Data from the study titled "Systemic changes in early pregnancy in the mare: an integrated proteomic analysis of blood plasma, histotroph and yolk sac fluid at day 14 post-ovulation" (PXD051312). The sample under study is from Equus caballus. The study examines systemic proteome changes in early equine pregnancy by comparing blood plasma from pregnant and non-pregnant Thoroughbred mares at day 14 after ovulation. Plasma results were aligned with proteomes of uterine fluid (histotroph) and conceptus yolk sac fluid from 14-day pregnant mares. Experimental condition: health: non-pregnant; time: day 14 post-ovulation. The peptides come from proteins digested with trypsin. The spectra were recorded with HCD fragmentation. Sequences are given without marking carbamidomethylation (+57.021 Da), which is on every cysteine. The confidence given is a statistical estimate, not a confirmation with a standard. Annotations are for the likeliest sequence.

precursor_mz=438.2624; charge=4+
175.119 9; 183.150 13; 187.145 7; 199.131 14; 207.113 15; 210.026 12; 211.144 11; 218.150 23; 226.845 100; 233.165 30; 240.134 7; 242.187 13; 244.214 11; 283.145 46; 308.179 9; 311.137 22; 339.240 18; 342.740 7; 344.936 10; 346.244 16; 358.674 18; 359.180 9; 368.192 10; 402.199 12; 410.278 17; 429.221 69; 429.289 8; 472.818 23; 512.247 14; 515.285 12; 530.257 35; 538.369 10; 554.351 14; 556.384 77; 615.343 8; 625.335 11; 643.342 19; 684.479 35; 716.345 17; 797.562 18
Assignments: 218.150 is y2; 240.134 is b3-NH3; 339.240 is internal-IKP; 342.740 is y6++; 346.244 is y3; 368.192 is b4-H2O; 402.199 is internal-KESG; 410.278 is internal-PLKA; 472.818 is y8++; 512.247 is b6-H2O; 530.257 is b6; 554.351 is y9++; 556.384 is y5; 615.343 is a7; 625.335 is b7-H2O; 643.342 is b7; 684.479 is y6; 797.562 is y7
Rank 1: GAKESGLYFIKPLKAK (99%)
Elemental formula: C83H136N20O21; Theoretical neutral mass: 1749.0189 Da; Precursor error: +0.9 ppm; Share of listed intensity explained: 44%; Organism: Equus caballus; Precursor neutral mass: 1749.020 Da; Order not shown by the fragments: G1-G6, P12-L13, A15-K16